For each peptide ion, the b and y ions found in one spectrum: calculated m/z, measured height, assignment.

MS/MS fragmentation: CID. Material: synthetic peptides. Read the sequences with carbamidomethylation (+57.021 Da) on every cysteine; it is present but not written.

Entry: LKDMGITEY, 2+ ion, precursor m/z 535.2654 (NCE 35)
182.081	17	y1
242.186	7	b2
311.124	4	y2
357.213	3	b3
412.171	54	y3
444.728	11	b8^2+
488.254	14	b4
525.255	2	y4
545.275	4	b5
582.277	8	y5
658.359	100	b6
713.317	2	y6
759.407	18	b7
828.344	14	y7
888.450	40	b8
956.439	4	y8

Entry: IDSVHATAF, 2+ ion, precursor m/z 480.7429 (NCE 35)
166.086	60	y1
229.118	28	b2
237.123	25	y2
276.642	10	b5^2+
316.150	9	b3
338.171	3	y3
362.685	2	b7^2+
366.687	5	y7^2+
398.203	41	b8^2+
409.208	7	y4
415.219	4	b4
424.201	3	y8^2+
546.267	10	y5
552.278	11	b5
623.315	8	b6
645.336	5	y6
724.362	35	b7
732.367	65	y7
795.400	100	b8
847.394	22	y8

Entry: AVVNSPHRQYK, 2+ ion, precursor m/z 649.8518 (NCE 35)
270.181	4	b3
310.176	14	y2
366.201	3	y5^2+
384.224	5	b4
414.727	2	y6^2+
431.238	6	b8^2+
438.235	5	y3
458.243	3	y7^2+
471.256	14	b5
495.267	73	b9^2+
515.265	46	y8^2+
564.799	100	y9^2+
568.309	9	b6
576.799	77	b10^2+
594.336	38	y4
614.333	17	y10^2+
705.368	15	b7
731.395	10	y5
828.448	83	y6
861.469	31	b8
915.480	29	y7
989.528	21	b9
1029.522	28	y8
1128.591	9	y9
1152.591	16	b10

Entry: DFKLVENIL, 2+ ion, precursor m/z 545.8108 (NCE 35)
245.186	11	y2
252.644	4	b4^2+
263.103	6	b2
302.179	4	b5^2+
359.229	9	y3
391.198	9	b3
423.721	23	b7^2+
480.263	92	b8^2+
488.271	55	y4
504.282	13	b4
587.340	9	y5
603.350	55	b5
700.424	13	y6
732.393	34	b6
828.519	17	y7
846.436	64	b7
959.520	100	b8

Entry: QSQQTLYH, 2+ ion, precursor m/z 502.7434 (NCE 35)
156.077	57	y1
216.098	11	b2
267.140	4	y4^2+
319.140	83	y2
331.169	2	y5^2+
344.156	9	b3
395.198	17	y6^2+
432.224	81	y3
438.714	17	y7^2+
472.215	19	b4
533.272	100	y4
573.263	4	b5
661.330	40	y5
686.347	9	b6
789.389	15	y6
849.410	38	b7
876.421	4	y7

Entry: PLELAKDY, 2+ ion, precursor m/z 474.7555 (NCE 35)
182.081	7	y1
211.144	37	b2
297.108	16	y2
340.187	29	b3
384.219	30	b7^2+
425.203	16	y3
426.229	5	y7^2+
453.271	16	b4
496.240	28	y4
524.308	13	b5
609.324	36	y5
652.403	13	b6
738.367	100	y6
767.430	9	b7
851.451	19	y7

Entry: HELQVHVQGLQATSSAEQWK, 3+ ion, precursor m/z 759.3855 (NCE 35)
267.109	13	b2
333.192	8	y2
372.693	27	b6^2+
380.193	3	b3
422.227	17	b7^2+
461.251	8	y3
468.725	2	y8^2+
486.257	39	b8^2+
508.251	8	b4
514.767	42	b9^2+
568.273	3	y10^2+
571.309	51	b10^2+
590.293	14	y4
607.320	26	b5
624.815	3	y11^2+
635.339	100	b11^2+
653.325	4	y12^2+
661.330	20	y5
670.857	86	b12^2+
717.355	13	y13^2+
721.381	40	b13^2+
744.379	26	b6
748.362	40	y6
766.889	2	y14^2+
808.413	6	b15^2+
835.394	89	y7
843.447	31	b7
884.952	5	y16^2+
908.453	24	b17^2+
936.442	65	y8
948.982	7	y17^2+
971.506	8	b8
972.482	42	b18^2+
1005.524	79	y18^2+
1007.479	68	y9
1028.527	5	b9
1065.522	25	b19^2+
1070.045	39	y19^2+
1135.538	33	y10
1141.611	14	b10
1248.622	6	y11
1269.670	2	b11
1305.643	21	y12
1340.707	2	b12
1433.702	11	y13
1532.770	3	y14

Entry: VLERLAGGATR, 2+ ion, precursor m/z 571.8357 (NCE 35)
175.119	16	y1
213.160	10	b2
276.167	4	y2
306.197	2	b5^2+
323.188	2	y7^2+
341.716	3	b6^2+
342.202	5	b3
347.204	3	y3
370.227	3	b7^2+
398.737	3	b8^2+
401.238	100	y8^2+
404.225	8	y4
434.256	1	b9^2+
461.247	36	y5
465.759	10	y9^2+
484.780	4	b10^2+
498.303	25	b4
522.301	5	y10^2+
532.284	53	y6
611.388	17	b5
645.368	58	y7
682.425	18	b6
739.446	11	b7
796.468	9	b8
801.469	3	y8
867.505	29	b9
930.512	1	y9
968.552	37	b10

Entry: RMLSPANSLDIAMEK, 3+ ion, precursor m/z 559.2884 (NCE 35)
201.120	1	b3^2+
276.155	5	y2
288.149	1	b2
293.163	6	b5^2+
328.681	8	b6^2+
353.676	4	y6^2+
385.703	9	b7^2+
401.233	4	b3
407.196	25	y3
410.218	10	y7^2+
429.219	51	b8^2+
453.734	12	y8^2+
478.233	21	y4
485.761	49	b9^2+
488.265	16	b4
510.755	22	y9^2+
543.274	27	b10^2+
546.274	4	y10^2+
585.318	4	b5
591.317	23	y5
594.800	4	y11^2+
599.816	23	b11^2+
635.335	39	b12^2+
638.316	1	y12^2+
656.355	22	b6
694.858	3	y13^2+
700.855	17	b13^2+
706.344	100	y6
760.378	3	y14^2+
765.376	18	b14^2+
770.398	9	b7
819.428	21	y7
857.430	10	b8
906.460	17	y8
970.514	1	b9
1020.503	4	y9
1085.541	3	b10